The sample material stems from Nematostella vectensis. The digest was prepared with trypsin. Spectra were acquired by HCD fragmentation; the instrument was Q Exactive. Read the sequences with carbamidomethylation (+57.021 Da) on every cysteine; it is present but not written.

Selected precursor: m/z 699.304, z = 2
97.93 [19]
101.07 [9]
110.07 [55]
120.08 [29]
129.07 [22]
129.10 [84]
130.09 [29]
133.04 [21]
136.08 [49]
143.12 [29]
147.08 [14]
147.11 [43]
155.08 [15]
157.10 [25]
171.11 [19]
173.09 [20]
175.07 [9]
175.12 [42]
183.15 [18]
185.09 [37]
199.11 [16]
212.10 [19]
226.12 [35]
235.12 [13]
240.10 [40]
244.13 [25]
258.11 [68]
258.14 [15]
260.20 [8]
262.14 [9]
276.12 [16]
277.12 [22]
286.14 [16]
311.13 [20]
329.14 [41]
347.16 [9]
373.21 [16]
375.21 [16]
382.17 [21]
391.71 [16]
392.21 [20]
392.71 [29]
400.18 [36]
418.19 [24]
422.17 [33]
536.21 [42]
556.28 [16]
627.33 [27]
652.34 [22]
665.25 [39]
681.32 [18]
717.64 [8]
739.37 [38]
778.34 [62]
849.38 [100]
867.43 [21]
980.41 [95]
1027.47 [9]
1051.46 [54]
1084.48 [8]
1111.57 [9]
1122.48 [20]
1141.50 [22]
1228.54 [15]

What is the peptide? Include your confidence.
SSTAAMALENCDK, 0.99

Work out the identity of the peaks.
849.38: y7, 980.41: y8, 129.10: y1-H2O, 258.11: b3-H2O, 778.34: y6, 1051.46: y9, 147.11: y1, 536.21: y4, 329.14: b4-H2O, 665.25: y5, 400.18: b5-H2O, 422.17: y3, 130.09: y1-NH3, 244.13: y2-H2O, 418.19: b5, 133.04: immonium C(cam), 173.09: internal-TA, 1122.48: y10, 276.12: b3, 155.08: internal-TA-H2O, 147.08: a2, 175.07: b2, 262.14: y2, 347.16: b4

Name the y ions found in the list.
y1, y2, y3, y4, y5, y6, y7, y8, y9 and y10.

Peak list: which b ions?
b2, b3, b4 and b5.

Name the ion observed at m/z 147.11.
m/z 147.11 corresponds to y1, i.e. the last residue (K), charge 1+.

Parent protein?
RRM domain-containing protein (NEMVEDRAFT_v1g163860, A7RXI1), residues 163 to 175.